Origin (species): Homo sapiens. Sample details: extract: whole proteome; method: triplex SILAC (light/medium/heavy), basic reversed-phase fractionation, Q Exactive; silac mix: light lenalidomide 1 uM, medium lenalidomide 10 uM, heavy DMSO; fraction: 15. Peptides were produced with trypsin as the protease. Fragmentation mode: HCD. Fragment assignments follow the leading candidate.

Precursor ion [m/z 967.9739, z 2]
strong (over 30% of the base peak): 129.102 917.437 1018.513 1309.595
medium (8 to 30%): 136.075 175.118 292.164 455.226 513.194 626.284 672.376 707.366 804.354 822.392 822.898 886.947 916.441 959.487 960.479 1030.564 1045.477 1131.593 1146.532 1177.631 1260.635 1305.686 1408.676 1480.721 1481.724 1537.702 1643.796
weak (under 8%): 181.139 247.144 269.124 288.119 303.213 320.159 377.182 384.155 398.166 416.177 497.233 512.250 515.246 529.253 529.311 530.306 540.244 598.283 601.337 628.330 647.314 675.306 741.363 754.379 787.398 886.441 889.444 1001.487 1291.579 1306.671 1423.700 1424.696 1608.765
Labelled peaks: 136.075 (Y immonium), 175.118 (y1), 292.164 (b2), 303.213 (y2), 384.155 (YGY internal), 455.226 (b3), 512.250 (b4), 513.194 (YGYE internal), 647.314 (a5), 675.306 (b5), 707.366 (y5), 804.354 (b6), 822.392 (y6), 886.441 (y14^2), 886.947 (y14^2 isotope), 889.444 (a7), 917.437 (b7), 1001.487 (y8-NH3), 1018.513 (y8), 1131.593 (y9), 1260.635 (y10), 1423.700 (y11), 1424.696 (y11 isotope), 1480.721 (y12), 1481.724 (y12 isotope), 1643.796 (y13)
First choice: YKYGYEIPVDMLC(+57.02)KR
Certainty: very high, 99%
PTMs: carbamidomethylation on C13 | Formula: C88H135N21O24S2 | Monoisotopic mass: 1933.9430 Da | Error: -5.1 ppm | Protein: Proteasome subunit alpha type-6 (PSMA6, P60900) | Location: 103-117 | Protein's organism: Homo sapiens